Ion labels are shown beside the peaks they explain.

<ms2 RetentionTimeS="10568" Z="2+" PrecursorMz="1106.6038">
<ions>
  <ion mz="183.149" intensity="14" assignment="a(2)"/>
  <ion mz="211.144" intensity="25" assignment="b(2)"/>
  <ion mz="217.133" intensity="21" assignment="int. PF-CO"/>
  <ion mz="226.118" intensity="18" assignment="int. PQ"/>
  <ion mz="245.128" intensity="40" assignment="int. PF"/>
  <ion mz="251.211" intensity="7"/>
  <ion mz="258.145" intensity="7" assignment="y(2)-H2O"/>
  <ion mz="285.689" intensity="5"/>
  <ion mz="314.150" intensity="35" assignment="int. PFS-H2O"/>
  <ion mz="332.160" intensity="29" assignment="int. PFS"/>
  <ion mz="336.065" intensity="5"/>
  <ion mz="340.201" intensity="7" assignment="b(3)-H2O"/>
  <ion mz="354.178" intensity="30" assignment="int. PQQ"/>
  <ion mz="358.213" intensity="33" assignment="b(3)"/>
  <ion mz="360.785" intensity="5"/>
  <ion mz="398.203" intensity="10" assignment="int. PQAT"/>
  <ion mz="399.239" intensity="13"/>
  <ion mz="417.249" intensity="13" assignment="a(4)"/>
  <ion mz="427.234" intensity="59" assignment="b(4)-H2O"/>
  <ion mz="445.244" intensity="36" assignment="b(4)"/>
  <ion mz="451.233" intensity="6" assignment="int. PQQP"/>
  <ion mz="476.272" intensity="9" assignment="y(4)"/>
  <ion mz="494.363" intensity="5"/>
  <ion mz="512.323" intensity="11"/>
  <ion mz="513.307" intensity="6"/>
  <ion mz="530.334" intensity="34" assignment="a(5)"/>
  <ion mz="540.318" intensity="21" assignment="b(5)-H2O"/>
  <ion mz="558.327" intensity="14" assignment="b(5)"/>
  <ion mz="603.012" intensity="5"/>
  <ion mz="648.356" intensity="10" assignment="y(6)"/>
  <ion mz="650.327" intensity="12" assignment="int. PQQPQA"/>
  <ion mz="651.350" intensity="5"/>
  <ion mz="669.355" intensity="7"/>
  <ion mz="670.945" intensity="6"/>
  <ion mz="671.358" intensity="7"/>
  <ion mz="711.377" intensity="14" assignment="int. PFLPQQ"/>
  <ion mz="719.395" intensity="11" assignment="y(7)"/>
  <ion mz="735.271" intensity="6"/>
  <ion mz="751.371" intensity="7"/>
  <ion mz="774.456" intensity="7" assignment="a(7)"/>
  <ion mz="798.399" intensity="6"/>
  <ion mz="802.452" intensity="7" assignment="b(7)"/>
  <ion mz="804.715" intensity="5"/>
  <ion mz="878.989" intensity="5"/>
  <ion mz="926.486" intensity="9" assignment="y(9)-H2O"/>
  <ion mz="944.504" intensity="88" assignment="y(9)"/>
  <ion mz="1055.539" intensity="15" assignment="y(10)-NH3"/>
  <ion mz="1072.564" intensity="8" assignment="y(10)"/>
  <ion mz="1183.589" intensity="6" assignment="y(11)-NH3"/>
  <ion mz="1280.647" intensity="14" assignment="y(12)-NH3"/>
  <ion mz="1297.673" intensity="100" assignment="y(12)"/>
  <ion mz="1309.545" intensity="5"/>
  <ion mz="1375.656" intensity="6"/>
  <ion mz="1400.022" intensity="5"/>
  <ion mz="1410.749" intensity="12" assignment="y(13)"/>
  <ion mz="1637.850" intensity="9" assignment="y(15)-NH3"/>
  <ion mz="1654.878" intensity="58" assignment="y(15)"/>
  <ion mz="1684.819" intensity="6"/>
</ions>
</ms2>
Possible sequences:
#1 LPFSLPFLPQQPQATASLEK - 0.99
Modified residues: none | Monoisotopic mass: 2211.1940 Da | Precursor mass error: -0.4 ppm | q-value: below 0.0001 | Protein's organism: Chlorobaculum tepidum | Neutral mass: 2211.193 Da

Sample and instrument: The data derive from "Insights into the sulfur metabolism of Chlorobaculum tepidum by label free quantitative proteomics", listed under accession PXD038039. The biological material was derived from Chlorobaculum tepidum TLS. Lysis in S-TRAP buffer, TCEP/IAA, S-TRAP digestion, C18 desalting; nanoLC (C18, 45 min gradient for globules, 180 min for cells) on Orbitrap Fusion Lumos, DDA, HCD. Sample details: material: whole cell lysate; time: 40 hours post incubation. The peptides result from digestion with trypsin. Fragmentation mode: HCD.